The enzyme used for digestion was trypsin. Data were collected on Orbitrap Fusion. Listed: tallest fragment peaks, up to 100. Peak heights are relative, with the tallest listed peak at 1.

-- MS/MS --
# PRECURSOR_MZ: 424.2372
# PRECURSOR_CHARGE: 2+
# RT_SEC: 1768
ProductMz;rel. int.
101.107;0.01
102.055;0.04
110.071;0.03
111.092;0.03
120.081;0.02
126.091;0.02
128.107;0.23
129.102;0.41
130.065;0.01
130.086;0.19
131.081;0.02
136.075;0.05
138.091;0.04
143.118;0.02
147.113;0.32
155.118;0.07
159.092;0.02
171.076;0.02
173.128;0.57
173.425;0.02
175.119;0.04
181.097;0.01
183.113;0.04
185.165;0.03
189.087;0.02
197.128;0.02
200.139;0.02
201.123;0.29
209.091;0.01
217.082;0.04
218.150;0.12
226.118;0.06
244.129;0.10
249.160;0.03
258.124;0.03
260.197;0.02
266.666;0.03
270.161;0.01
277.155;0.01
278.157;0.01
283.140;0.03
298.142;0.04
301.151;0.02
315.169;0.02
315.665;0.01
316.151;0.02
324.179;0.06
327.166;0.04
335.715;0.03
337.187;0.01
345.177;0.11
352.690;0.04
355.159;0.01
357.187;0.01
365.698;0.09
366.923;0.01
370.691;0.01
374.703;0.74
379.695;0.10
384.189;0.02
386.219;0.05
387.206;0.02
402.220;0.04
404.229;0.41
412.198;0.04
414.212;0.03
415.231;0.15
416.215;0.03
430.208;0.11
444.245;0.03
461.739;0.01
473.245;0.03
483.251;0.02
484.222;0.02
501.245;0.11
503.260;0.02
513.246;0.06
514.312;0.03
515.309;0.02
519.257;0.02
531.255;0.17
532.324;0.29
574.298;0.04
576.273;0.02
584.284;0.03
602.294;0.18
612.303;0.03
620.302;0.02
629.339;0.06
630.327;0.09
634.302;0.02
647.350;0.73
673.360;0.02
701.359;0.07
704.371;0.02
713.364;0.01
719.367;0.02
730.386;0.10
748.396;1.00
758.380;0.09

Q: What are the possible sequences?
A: VTDKWAK [confident]

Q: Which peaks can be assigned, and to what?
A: 101.11 imm(K); 129.10 y1-H2O+; 130.09 y1-NH3+; 147.11 y1+; 159.09 imm(W); 173.13 a2+; 183.11 b2-H2O+; 189.09 int(TD-CO); 200.14 y2-H2O+; 201.12 b2+; 217.08 int(TD); 218.15 y2+; 244.13 int(DK); 258.12 int(WA); 266.67 y4++; 298.14 b3-H2O+; 315.67 b5++; 316.15 b3+; 324.18 y5++; 327.17 int(TDK-H2O); 345.18 int(TDK); 365.70 y6-H2O++; 374.70 y6++; 386.22 y3-H2O+; 387.21 y3-NH3+; 404.23 y3+; 415.23 p-H2O++; 430.21 int(DKW); 444.25 b4+; 501.25 int(DKWA); 514.31 y4-H2O+; 531.26 int(TDKW); 532.32 y4+; 629.34 y5-H2O+; 630.33 b5+; 647.35 y5+; 701.36 b6+; 730.39 y6-H2O+; 748.40 y6+

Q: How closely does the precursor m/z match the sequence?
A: The mass error is -0.1 ppm, as the calculated m/z is 424.2373.

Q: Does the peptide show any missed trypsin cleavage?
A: 1 left uncut: after K4.

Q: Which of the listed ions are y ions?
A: y1, y2, y3, y4, y5 and y6.

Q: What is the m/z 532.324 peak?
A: The peak at m/z 532.324 is assigned to y4+, which represents the last 4 residues (KWAK), charge 1+.